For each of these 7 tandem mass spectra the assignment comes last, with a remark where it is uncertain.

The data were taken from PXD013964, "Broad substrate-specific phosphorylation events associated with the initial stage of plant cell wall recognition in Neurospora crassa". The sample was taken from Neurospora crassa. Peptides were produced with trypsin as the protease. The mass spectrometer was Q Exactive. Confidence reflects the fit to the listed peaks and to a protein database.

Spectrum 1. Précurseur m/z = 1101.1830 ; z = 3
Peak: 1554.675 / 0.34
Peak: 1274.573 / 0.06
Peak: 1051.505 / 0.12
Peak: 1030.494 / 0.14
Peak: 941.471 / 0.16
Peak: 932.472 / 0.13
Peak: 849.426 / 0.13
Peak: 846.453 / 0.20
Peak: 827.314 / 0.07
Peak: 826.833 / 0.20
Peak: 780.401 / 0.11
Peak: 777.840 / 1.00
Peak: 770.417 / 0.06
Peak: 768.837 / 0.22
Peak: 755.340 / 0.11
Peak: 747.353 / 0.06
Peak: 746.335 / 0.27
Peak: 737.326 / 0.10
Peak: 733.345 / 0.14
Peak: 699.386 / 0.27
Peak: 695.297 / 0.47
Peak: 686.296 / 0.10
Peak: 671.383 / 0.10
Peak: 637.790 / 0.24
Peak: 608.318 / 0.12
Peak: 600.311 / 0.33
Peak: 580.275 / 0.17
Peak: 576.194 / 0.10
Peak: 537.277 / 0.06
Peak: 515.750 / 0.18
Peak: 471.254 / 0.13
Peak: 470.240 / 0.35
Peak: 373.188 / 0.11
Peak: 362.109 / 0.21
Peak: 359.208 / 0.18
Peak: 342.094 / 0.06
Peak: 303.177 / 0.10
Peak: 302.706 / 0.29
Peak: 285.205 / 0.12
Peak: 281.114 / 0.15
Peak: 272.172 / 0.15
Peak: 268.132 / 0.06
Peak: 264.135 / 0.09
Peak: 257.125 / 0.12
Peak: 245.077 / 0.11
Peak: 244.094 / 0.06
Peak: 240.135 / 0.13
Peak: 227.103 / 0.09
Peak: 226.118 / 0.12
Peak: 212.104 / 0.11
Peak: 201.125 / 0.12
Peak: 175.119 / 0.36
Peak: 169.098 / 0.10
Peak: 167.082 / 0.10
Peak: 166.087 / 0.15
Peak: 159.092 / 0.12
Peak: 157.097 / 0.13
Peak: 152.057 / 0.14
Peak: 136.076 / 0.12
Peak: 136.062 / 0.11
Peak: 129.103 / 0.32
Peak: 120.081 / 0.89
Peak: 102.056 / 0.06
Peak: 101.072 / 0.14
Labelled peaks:
imm Q: 101.072
imm F: 120.081
a2: 129.103
b2: 157.097
y1: 175.119
y2: 303.177
int(PPS[Phospho]): 362.109
int(PFQ): 373.188
int(PPFQ): 470.240
y4: 537.277
y5: 608.318
y14-H3PO4(2+): 755.340
y7: 780.401
y8-H3PO4: 849.426
y10-H3PO4: 1051.505
y23(2+): 1274.573
Proposed sequence: GVGIQQGLPSSISPPFQPPS[Phospho]PTTS[Phospho]ATASFQR picked at isotope +1, probability 0.35

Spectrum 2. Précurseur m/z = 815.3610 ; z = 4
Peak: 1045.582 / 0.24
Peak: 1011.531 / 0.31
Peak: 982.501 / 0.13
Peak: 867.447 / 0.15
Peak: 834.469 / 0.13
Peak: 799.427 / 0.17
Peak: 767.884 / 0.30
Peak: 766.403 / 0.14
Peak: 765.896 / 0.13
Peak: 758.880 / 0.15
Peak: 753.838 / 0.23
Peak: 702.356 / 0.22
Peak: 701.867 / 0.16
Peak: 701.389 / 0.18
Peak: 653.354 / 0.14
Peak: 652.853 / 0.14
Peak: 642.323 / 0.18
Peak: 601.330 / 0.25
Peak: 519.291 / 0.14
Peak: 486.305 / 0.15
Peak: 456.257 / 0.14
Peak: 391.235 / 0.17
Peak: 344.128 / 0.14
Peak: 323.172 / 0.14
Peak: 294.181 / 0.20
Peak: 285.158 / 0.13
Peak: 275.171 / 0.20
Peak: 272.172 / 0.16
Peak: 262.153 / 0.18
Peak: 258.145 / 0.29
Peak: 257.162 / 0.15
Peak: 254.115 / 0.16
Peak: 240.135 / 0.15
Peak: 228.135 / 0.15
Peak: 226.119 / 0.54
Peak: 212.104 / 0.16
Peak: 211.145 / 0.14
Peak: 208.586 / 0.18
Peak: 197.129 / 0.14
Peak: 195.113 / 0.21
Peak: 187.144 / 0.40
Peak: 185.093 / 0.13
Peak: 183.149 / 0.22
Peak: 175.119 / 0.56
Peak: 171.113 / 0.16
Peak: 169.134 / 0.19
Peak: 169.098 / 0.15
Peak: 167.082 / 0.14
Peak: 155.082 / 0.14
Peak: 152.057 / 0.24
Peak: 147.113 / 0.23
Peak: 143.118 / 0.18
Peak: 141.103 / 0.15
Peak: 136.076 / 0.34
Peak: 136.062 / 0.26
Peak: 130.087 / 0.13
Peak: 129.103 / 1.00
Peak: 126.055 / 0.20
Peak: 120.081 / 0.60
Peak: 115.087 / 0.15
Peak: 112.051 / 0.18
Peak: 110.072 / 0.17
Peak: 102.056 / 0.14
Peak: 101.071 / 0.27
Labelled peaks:
imm Q: 101.071
y1-H2O: 129.103
y1-NH3: 130.087
y1: 147.113
y2-H2O: 257.162
y2-NH3: 258.145
y2: 275.171
y13(2+): 753.838
Proposed sequence: TDKSAS[Phospho]PGQNLNGLGDDPMDTDSKDNLDQK picked at isotope +2, probability 0.35 / TDKS[Phospho]ASPGQNLNGLGDDPMDTDSKDNLDQK picked at isotope +2, probability 0.10 / T[Phospho]DKSASPGQNLNGLGDDPMDTDSKDNLDQK picked at isotope +2, probability 0.10
Same sequence; the site is what is uncertain.

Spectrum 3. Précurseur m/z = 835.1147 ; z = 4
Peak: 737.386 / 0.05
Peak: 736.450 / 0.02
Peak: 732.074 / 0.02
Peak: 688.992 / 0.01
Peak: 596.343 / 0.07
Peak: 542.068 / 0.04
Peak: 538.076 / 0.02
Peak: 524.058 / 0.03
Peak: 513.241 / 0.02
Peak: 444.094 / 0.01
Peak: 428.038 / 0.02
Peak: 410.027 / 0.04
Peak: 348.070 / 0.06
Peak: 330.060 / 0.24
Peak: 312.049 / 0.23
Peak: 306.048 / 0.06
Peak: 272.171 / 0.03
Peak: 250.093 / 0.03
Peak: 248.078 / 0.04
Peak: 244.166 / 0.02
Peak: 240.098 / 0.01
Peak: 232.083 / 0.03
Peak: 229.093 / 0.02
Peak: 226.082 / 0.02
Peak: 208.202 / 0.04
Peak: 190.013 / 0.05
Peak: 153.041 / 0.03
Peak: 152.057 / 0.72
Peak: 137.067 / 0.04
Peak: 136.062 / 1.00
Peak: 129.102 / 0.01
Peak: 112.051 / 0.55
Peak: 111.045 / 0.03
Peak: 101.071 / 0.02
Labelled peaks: none
Proposed sequence: no reliable match

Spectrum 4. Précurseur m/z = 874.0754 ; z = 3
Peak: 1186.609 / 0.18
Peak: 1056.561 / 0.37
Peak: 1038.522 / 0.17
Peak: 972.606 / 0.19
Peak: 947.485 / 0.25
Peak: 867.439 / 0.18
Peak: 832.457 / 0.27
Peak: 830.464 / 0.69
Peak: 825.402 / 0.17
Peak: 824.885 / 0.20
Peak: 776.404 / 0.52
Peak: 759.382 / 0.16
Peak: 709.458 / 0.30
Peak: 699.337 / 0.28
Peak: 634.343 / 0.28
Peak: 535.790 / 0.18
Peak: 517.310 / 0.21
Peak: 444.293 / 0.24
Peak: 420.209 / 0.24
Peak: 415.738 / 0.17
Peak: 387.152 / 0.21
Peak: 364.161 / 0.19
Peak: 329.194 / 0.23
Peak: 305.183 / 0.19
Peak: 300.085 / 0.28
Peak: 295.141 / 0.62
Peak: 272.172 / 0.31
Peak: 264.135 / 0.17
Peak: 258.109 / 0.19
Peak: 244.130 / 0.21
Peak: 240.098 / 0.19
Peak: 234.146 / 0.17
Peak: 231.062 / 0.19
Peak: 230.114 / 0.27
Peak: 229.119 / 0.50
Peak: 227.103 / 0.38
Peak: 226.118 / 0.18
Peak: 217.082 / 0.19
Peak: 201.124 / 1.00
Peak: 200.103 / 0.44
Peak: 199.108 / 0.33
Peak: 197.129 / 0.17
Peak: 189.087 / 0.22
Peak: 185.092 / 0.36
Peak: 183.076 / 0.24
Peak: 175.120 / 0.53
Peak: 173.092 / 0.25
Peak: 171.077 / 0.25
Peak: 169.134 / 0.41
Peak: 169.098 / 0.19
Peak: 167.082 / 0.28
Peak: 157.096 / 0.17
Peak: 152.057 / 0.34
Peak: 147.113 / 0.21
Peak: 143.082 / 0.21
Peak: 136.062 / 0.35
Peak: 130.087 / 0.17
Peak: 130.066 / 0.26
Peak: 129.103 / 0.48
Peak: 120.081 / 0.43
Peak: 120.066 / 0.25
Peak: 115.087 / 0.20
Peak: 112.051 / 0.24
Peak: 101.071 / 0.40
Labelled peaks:
imm Q: 101.071
y1-H2O: 129.103
y1-NH3: 130.087
y1: 147.113
a2: 201.124
b2: 229.119
y2: 234.146
y3: 305.183
y8(2+): 415.738
y4: 420.209
y6: 634.343
b6: 699.337
y8: 830.464
b8: 867.439
y10: 1056.561
Proposed sequence: DLADQRPATS[Phospho]PSGTSPEPVTIDASK, probability 0.55 / DLADQRPAT[Phospho]SPSGTSPEPVTIDASK, probability 0.20 / DLADQRPATSPSGTS[Phospho]PEPVTIDASK, probability 0.10
Same sequence; the site is what is uncertain.
Source protein: Serine-threonine kinase receptor-associated protein (NCU00879, V5IQ04)

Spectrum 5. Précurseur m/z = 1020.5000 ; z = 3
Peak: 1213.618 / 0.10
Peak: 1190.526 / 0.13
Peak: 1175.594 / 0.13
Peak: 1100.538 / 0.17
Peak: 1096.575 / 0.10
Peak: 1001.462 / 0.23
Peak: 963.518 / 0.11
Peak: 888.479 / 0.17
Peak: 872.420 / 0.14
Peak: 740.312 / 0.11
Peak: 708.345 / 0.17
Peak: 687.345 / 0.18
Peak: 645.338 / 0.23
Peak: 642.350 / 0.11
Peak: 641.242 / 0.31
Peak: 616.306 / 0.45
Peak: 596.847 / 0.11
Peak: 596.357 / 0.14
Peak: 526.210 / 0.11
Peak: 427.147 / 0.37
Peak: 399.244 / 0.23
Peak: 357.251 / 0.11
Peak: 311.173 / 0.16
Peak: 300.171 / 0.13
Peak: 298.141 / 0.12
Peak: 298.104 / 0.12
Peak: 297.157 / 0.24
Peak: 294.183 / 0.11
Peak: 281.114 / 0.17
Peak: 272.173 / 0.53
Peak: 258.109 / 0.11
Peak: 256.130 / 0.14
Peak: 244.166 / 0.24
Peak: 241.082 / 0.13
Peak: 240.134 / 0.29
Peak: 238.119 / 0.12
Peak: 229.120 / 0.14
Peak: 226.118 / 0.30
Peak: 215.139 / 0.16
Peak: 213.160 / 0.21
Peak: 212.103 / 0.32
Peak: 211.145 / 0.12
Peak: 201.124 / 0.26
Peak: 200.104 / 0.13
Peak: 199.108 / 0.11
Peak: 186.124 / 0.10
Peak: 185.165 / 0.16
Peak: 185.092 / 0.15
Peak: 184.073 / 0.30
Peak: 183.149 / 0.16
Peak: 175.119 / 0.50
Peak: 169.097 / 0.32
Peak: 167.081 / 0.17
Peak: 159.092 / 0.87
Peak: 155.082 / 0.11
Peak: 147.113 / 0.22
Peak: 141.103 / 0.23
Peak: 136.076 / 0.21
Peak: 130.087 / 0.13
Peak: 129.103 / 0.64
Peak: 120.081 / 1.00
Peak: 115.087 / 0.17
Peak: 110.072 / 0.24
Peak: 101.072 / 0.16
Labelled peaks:
imm Q: 101.072
y1: 175.119
y5: 616.306
y6: 687.345
y8: 872.420
y9: 1001.462
b10-H3PO4: 1096.575
y10: 1100.538
y11: 1213.618
Proposed sequence: RKT[Phospho]ATTPMLNPQALN[Deamidated]QLVENAAPSQER, probability 0.30 / RKT[Phospho]ATTPMLN[Deamidated]PQALNQLVENAAPSQER, probability 0.20 / RKTATT[Phospho]PMLNPQALNQLVENAAPSQER picked at isotope +1, probability 0.10 / RKT[Phospho]ATTPMLNPQ[Deamidated]ALNQLVENAAPSQER, probability 0.10

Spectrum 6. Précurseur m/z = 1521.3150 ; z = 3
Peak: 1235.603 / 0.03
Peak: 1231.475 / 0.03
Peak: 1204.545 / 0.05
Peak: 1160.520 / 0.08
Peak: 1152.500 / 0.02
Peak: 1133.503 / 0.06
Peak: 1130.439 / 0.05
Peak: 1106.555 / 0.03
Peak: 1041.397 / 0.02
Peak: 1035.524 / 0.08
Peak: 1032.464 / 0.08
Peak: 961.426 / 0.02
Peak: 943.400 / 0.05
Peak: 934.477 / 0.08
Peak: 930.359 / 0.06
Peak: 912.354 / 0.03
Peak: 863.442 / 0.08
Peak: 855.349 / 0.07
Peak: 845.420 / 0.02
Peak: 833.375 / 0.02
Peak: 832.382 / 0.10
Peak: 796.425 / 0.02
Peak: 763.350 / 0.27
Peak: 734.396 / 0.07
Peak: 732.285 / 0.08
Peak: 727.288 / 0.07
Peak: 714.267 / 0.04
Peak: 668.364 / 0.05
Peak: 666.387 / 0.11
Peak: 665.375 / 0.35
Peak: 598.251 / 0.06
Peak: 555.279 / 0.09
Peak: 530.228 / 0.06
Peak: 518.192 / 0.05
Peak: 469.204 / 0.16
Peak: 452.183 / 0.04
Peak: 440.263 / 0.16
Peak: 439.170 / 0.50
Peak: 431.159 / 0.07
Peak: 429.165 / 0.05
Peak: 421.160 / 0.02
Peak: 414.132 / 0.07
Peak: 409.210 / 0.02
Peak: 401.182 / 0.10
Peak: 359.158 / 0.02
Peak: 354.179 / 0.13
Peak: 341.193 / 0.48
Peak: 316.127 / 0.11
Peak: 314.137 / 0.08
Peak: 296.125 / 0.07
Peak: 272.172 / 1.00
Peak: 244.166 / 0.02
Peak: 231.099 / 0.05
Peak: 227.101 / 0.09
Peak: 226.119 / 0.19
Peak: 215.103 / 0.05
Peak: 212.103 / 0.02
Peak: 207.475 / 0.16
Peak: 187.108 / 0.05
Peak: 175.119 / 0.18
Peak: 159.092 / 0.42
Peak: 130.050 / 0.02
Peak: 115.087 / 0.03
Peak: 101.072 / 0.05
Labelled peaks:
imm Q: 101.072
imm W: 159.092
y1: 175.119
a2: 187.108
b2: 215.103
int(PQ): 226.119
int(PE): 227.101
int(TE): 231.099
y2: 272.172
int(SPE-H2O): 296.125
int(SPE): 314.137
int(WE): 316.127
y3-H3PO4: 341.193
int(PQQ): 354.179
int(QTE): 359.158
b3: 401.182
y3-H2O: 421.160
int(EDSP): 429.165
int(WED): 431.159
y3: 439.170
y4-H3PO4: 440.263
int(PQQD): 469.204
int(WEDS): 518.192
b4: 530.228
int(PESLQ): 555.279
int(PQQDE): 598.251
y6-H3PO4: 665.375
int(PESLQL): 668.364
b6-H2O: 714.267
int(PQQDEE): 727.288
b6: 732.285
y6: 763.350
y9: 1130.439
y10-H3PO4: 1133.503
y11-H3PO4: 1204.545
y10: 1231.475
Proposed sequence: DVWEDSPESLQLQTEVSTPQQDEEQTEEATAES[Phospho]PQVS[Phospho]PR picked at isotope +2, probability 0.85
Source protein: Altered inheritance of mitochondria protein 21 (NCU04757, Q7S696)

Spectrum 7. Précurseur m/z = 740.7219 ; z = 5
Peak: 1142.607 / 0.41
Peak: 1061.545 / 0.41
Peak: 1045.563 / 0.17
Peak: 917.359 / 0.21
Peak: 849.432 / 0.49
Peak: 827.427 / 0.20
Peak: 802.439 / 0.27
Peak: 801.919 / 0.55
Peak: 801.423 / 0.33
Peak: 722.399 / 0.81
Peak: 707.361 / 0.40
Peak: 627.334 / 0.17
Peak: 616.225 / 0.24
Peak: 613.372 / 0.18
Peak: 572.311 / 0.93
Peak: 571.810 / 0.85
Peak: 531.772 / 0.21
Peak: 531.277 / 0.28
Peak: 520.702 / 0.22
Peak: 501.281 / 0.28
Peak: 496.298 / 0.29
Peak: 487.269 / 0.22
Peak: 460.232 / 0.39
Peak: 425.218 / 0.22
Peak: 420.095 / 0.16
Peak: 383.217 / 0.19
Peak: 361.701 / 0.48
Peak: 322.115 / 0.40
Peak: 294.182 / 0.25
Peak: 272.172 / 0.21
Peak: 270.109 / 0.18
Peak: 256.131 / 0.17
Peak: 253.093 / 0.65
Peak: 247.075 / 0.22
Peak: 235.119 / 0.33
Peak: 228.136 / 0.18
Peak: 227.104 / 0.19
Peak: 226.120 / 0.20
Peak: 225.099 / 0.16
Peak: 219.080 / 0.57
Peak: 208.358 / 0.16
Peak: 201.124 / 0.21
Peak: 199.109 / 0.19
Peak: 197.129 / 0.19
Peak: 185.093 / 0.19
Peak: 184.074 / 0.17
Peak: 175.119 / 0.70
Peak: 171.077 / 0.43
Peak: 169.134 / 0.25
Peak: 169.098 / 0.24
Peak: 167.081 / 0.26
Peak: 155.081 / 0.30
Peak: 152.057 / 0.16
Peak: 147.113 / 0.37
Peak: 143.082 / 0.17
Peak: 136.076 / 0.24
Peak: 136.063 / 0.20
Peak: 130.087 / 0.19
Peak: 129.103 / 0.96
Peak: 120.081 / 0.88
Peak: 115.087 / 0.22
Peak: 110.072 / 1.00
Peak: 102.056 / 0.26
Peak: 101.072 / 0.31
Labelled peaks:
imm Q: 101.072
imm E: 102.056
imm H: 110.072
y1: 175.119
a2: 219.080
b2: 247.075
y6(2+): 361.701
y3: 383.217
y4: 496.298
y6: 722.399
Proposed sequence: DMDS[Phospho]ATAAGLPGTSSGEQSGGGHHPGSMSDIPEIAHR picked at isotope +2, probability 0.15 / DMDSATAAGLPGTSSGEQS[Phospho]GGGHHPGSMSDIPEIAHR picked at isotope +2, probability 0.10 / DMDSAT[Phospho]AAGLPGTSSGEQSGGGHHPGSMSDIPEIAHR picked at isotope +2, probability 0.10 / DMDSATAAGLPGTSSGEQSGGGHHPGSMS[Phospho]DIPEIAHR picked at isotope +2, probability 0.05
Same sequence; the site is what is uncertain.